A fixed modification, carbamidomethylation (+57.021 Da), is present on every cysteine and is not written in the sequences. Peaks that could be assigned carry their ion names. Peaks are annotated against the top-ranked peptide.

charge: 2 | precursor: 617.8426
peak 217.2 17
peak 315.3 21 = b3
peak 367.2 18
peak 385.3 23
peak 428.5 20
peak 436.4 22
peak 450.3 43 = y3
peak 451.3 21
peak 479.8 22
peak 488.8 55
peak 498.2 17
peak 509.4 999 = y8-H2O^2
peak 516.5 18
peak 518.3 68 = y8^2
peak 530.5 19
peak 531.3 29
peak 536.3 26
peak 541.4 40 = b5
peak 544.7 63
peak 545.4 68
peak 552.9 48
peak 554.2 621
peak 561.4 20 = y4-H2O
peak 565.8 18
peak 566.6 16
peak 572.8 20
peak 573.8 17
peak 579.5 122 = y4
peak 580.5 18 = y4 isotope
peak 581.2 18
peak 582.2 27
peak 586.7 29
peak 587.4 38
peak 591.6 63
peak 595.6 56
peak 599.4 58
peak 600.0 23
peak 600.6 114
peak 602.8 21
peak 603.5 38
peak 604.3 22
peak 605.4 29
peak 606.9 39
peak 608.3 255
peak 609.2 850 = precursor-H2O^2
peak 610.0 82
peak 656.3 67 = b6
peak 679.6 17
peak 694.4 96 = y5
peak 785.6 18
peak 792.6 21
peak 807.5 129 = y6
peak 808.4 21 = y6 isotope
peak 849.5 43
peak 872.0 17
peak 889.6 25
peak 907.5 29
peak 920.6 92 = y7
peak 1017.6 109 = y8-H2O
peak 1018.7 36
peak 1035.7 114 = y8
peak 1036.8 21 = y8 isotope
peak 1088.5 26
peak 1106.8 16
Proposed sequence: AKDILDEFRK
Reliability: 99%
Also possible: none
Mods: none | Molecular formula: C55H91N15O17 | Monoisotopic mass: 1233.6717 Da | Share of listed intensity explained: 55% | Cleavages seen: 6 of 9 | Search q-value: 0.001 | Source protein: Elongation factor 3A (YEF3, P16521) | Precursor neutral mass: 1233.671 Da | Residues the ladder does not order: A1-K2, F8-K10

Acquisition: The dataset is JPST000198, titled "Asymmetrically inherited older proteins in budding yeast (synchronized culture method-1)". The sample was obtained from Saccharomyces cerevisiae. Conditions of this sample: material: daughter cells; treatment: alpha-factor synchronization; time: one cell cycle after G1 release; fraction: fraction 12. The sample was digested using trypsin. Spectrometer: LTQ Orbitrap. Fragment masses are of low resolution, good to about 0.5 m/z.